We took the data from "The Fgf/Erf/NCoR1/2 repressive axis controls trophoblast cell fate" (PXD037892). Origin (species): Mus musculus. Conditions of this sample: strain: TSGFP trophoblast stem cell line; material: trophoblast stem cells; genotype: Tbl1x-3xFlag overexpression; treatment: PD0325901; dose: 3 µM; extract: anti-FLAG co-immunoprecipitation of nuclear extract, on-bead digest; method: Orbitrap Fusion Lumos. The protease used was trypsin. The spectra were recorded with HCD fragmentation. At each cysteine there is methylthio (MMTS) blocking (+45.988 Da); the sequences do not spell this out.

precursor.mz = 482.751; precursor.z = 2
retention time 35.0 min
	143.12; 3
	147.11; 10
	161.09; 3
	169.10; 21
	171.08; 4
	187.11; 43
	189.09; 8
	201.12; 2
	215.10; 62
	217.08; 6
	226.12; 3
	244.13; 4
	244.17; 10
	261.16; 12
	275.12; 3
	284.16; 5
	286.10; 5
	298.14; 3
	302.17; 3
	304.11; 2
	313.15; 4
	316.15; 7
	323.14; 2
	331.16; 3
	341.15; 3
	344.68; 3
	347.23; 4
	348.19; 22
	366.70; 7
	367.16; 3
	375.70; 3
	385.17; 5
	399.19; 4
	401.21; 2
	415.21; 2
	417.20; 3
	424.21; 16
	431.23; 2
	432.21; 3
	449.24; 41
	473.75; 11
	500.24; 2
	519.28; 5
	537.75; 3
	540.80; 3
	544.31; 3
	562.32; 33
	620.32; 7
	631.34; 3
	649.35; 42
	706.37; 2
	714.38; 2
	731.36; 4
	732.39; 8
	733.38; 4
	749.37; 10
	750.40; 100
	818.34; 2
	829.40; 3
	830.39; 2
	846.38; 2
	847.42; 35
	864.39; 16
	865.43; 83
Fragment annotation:
y1+ +K	147.11
y2+ +N	261.16
y3+ +S	348.19
y4+ +T	449.24
y5+ +L	562.32
y6+ +S	649.35
y7+ +T	750.40
y7++	375.70
y8+ +D	865.43
b2+ +VD	215.10
b3+ +T	316.15
y2-NH3+	244.13
y3-NH3+	331.16
y4-H2O+	431.23
y4-NH3+	432.21
y5-H2O+	544.31
y6-H2O+	631.34
y7-H2O+	732.39
y7-H2O++	366.70
y8-H2O+	847.42
y8-H2O++	424.21
b3-H2O+	298.14
b4-H2O+	385.17
a2+	187.11
parent-H2O++	473.75
TS-CO internal	161.09
TS-H2O internal	171.08
TS internal	189.09
SL internal	201.12
DT internal	217.08
TSL-H2O internal	284.16
DTS-H2O internal	286.10
TSL internal	302.17
DTS internal	304.11
DTSL internal	417.20
Best hit: VDTSLTSNK - 99%
Formula: C39H69N11O17
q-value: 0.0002
Taxon: Mus musculus
Observed mass: 963.487 Da